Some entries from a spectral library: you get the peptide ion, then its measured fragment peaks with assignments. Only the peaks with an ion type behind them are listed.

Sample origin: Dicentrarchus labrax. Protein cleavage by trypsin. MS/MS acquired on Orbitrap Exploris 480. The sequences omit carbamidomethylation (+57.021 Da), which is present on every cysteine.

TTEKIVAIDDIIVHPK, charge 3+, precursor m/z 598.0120
129.102 34 y1-H2O
130.086 18 y1-NH3
147.113 14 y1
157.133 13 int AI-CO
175.107 23 a2
185.092 11 b2-H2O
185.129 8 int AI
201.123 16 int ID-CO
203.102 18 b2
226.154 9 y2-H2O
229.117 12 int ID
231.062 8 int DD
235.118 10 int HP
237.135 16 int VH
240.132 10 int EK-H2O
244.165 69 y2
258.145 9 int EK
297.193 6 y5 2+
300.155 6 int AID
314.135 6 b3-H2O
344.146 16 int IDD
350.218 41 int IVH
363.213 12 b7-H2O 2+
372.222 6 b7 2+
381.224 39 y3
412.293 7 int KIVA
415.183 6 int AIDD
457.231 10 int IDDI
460.240 10 b4
463.302 6 int IIVH
480.293 52 y4
543.786 8 b10 2+
555.315 10 b5-H2O
556.305 11 b5-NH3
573.327 26 b5
593.377 100 y5
672.392 36 b6
706.463 27 y6
715.437 6 a7
725.410 10 b7-H2O
743.430 84 b7
821.489 33 y7
856.507 13 b8
936.513 57 y8
971.543 6 b9
1049.606 8 y9
1086.568 45 b10
1120.644 9 y10
How sure: 0.99

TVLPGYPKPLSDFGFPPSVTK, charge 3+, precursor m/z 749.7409
120.081 79 imm. F
129.102 53 y1-H2O
130.086 15 y1-NH3
136.076 86 imm. Y
147.112 29 y1
155.081 13 int PG
173.128 86 a2
201.123 100 b2
226.155 33 int PK
248.161 9 y2
314.208 11 b3
314.686 12 y6 2+
318.147 12 int PGY
531.320 11 y5
628.368 70 y6
808.935 15 y15 2+
814.461 13 y8-H2O
832.464 17 y8
967.503 41 y18 2+
979.529 11 y9
1181.583 9 y11
1391.725 26 y13
How sure: 0.99